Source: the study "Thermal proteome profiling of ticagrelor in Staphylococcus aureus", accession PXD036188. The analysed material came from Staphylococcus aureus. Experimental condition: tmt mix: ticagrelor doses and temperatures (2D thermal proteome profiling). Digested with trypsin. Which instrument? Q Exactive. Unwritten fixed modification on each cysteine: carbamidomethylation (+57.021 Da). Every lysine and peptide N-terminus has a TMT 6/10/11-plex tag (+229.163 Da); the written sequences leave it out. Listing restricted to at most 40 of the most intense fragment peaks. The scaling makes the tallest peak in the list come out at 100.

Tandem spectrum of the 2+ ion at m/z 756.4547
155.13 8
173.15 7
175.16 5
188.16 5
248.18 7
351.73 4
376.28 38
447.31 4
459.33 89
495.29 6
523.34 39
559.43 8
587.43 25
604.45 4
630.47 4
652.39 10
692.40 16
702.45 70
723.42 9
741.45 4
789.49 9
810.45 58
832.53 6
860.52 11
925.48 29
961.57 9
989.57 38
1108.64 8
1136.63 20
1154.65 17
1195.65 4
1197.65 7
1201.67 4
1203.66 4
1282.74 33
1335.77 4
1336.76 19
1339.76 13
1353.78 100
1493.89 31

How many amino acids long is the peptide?
Length: 7 residues.

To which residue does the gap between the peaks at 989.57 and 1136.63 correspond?
Difference 147.06, in line with phenylalanine (F) (residue mass 147.07).

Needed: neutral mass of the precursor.
1510.895 Da; that is (m/z − 1.00728) times 2.

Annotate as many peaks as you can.
376.28: y1
523.34: y2
652.39: y3
723.42: y4
810.45: y5
925.48: y6
587.43: b1
702.45: b2
789.49: b3
860.52: b4
989.57: b5
495.29: b5^2
1136.63: b6
559.43: a1
832.53: a4
961.57: a5
1108.64: a6

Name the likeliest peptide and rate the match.
* KDSAEFK: 0.99